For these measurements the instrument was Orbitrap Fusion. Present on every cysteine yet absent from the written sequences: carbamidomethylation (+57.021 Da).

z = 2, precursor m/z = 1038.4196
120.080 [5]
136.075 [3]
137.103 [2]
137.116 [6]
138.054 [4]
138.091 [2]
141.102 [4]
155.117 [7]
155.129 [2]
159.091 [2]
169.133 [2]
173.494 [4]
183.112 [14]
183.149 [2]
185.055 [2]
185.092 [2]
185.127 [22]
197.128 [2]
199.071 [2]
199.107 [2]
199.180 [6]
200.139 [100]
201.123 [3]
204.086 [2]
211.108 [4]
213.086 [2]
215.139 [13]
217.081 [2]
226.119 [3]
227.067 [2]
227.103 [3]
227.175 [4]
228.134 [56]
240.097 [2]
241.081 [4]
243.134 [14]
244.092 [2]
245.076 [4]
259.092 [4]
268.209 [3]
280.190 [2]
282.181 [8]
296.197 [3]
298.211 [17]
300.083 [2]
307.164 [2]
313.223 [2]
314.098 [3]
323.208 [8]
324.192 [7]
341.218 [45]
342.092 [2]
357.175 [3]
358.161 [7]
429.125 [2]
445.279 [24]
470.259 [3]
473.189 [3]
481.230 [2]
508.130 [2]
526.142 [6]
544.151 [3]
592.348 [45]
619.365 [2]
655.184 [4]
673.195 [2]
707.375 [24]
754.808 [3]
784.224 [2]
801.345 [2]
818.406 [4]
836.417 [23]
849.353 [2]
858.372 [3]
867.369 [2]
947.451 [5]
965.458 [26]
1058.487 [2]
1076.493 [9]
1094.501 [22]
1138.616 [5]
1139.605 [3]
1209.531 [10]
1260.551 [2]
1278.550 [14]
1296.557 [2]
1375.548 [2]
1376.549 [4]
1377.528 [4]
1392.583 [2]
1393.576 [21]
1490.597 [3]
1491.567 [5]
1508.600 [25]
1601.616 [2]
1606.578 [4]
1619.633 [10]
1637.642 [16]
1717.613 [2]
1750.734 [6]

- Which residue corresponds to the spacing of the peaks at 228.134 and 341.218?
  The match is leucine or isoleucine (L/I): gap 113.084, residue mass 113.084.

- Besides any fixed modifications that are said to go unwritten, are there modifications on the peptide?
  Yes. To be listed: phosphorylation on S7 and a heavy SILAC label on R16.

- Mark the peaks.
  y1+ 185.127 | y2+ 298.211 | y3+ 445.279 | y4+ 592.348 | y5+ 707.375 | y6+ 836.417 | y7+ 965.458 | y8+ 1094.501 | y9+ 1209.531 | y12+ 1606.578 | b2+ 228.134 | b3+ 341.218 | b4+ 470.259 | y6-H2O+ 818.406 | y7-H2O+ 947.451 | y8-H2O+ 1076.493 | y10-H3PO4+ 1278.550 | y11-H3PO4+ 1393.576 | y12-H3PO4+ 1508.600 | y12-H3PO4++ 754.808 | y13-H3PO4+ 1637.642 | y13-H2O+ 1717.613 | y14-H3PO4+ 1750.734 | b2-NH3+ 211.108 | b3-H2O+ 323.208 | b3-NH3+ 324.192 | a2+ 200.139 | a3+ 313.223 | internal LL-CO 199.180 | internal LE-CO 215.139 | internal ED-CO 217.081 | internal ED-H2O 227.067 | internal LL 227.175 | internal EE-H2O 241.081 | internal LE 243.134 | internal ED 245.076 | internal EE 259.092 | internal LED 358.161 | internal LEDD 473.189 | immonium F 120.080

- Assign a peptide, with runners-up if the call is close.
  NLLEDDS[Phospho]DEEEDFFLR[Label:13C(6)15N(4)] (prob. 0.99)

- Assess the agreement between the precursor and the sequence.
  The calculated m/z is 1038.4215, so the error is -1.8 ppm.